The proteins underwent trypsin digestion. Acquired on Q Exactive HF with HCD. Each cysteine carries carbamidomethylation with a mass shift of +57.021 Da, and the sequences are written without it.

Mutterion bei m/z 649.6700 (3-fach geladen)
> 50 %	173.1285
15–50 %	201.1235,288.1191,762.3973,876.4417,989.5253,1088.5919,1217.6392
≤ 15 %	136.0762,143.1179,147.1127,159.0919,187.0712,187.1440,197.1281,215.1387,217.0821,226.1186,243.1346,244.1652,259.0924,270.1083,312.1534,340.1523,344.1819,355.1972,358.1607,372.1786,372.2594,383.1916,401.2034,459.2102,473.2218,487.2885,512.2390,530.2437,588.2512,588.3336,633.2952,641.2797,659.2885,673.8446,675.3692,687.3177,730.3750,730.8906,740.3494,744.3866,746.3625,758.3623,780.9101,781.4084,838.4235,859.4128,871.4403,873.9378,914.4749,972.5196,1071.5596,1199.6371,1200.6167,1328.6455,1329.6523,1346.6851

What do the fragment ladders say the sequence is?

The precursor ion (m/z 649.6700, charge 3+) has a neutral mass of 1945.988 Da.

y series, C-terminal residue first, counted from water plus a proton (19.018):
y1 147.1127: +128.0949 = K
y2 244.1652: +97.0525 = P
y3 372.2594: +128.0942 = K
y4 487.2885: +115.0291 = D
y5 588.3336: +101.0451 = T
y6 675.3692: +87.0356 = S
y7 762.3973: +87.0281 = S
y8 876.4417: +114.0444 = N
y9 989.5253: +113.0836 = L/I
y10 1088.5919: +99.0666 = V
y11 1217.6392: +129.0473 = E
y12 1346.6851: +129.0459 = E
Remainder from the last y ion to MH+: 600.31 = a gap, left open

b series, read from the N-terminus, starting from a proton (1.007):
b2 201.1235: +200.1162 = a gap, perhaps L/I + S, or T + V
b? 859.4128: +658.2893 = a gap, left open
b? 1071.5596: +212.1468 = a gap, perhaps L/I + V

Given the precursor mass, the b ion at 201.1235 and the y ion at 1346.6851 break bonds that are 400.19 apart: a gap, left open

From these steps alone: [gap 200.1162][gap 400.19]EEVLNSSTDKPK. Any L could be I.

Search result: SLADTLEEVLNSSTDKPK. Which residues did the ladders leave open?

The gap of 200.1162 is SL, calculated 200.116.
The gap of 400.19 is ADTL, calculated 400.196.
The peptide's calculated mass is 1945.984 Da.

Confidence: almost certain
Identified fragments:
147.11  y1
244.17  y2
372.26  y3
487.29  y4
588.33  y5
675.37  y6
762.40  y7
876.44  y8
989.53  y9
1088.59  y10
1217.64  y11
1346.69  y12
673.84  y12²⁺
780.91  y14²⁺
838.42  y15²⁺
873.94  y16²⁺
201.12  b2
859.41  b8
1071.56  b10
744.39  y7-H2O
1199.64  y11-H2O
1200.62  y11-NH3
1329.65  y12-NH3
173.13  a2
187.07  int AD
187.14  int TL-CO
197.13  int TL-H2O
215.14  int TL
217.08  int DT
243.13  int LE
259.09  int EE
270.11  int ADT-H2O
288.12  int ADT
340.15  int EEV-H2O
344.18  int TLE
358.16  int EEV
372.18  int LEE
401.20  int LADT
459.21  int DTLE
473.22  int TLEE
781.41  y14²⁺ 13C